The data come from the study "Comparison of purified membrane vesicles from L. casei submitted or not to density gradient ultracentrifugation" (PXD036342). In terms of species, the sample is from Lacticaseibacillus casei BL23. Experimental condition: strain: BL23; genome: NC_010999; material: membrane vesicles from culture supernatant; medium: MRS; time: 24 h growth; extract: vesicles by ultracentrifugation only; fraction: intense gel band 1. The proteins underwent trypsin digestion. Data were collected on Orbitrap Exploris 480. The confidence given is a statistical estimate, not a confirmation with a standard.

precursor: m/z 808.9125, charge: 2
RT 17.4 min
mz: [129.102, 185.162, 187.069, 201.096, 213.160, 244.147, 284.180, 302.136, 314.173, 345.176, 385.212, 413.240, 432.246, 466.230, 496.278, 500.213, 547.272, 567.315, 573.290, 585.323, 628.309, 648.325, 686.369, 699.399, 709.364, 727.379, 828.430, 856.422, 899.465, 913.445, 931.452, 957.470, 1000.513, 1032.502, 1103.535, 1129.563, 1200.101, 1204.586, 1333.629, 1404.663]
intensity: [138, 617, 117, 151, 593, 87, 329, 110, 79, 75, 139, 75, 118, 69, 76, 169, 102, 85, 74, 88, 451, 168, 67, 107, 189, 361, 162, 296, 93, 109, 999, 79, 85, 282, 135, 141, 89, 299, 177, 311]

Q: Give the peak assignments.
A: 432.246 = y4 | 547.272 = y5 +N[Deamidated] | 648.325 = y6 +T | 931.452 = y8 +PW | 466.230 = y8^2 | 1032.502 = y9 +T | 1103.535 = y10 +A | 1204.586 = y11 +T | 1333.629 = y12 +E | 1404.663 = y13 +A | 213.160 = b2 +VL | 413.240 = b4 +AE | 585.323 = b6 +TA | 686.369 = b7 +T | 187.069 = y2-18 | 913.445 = y8-18 | 496.278 = b5-18 | 567.315 = b6-18 | 302.136 = int AET | 314.173 = int LAE | 345.176 = int TN[Deamidated]K | 500.213 = int PWTN[Deamidated] | 628.309 = int PWTN[Deamidated]K | 727.379 = int PWTN[Deamidated]KV

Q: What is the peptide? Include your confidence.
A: VLAETATPWTN[Deamidated]KVEG (very strong)

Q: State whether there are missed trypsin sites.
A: 1 missed: after K12.

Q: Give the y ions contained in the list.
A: y4, y5, y6, y8, y9, y10, y11, y12 and y13.

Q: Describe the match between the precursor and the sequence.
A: Calculated m/z 808.9120 implies an error of +0.7 ppm.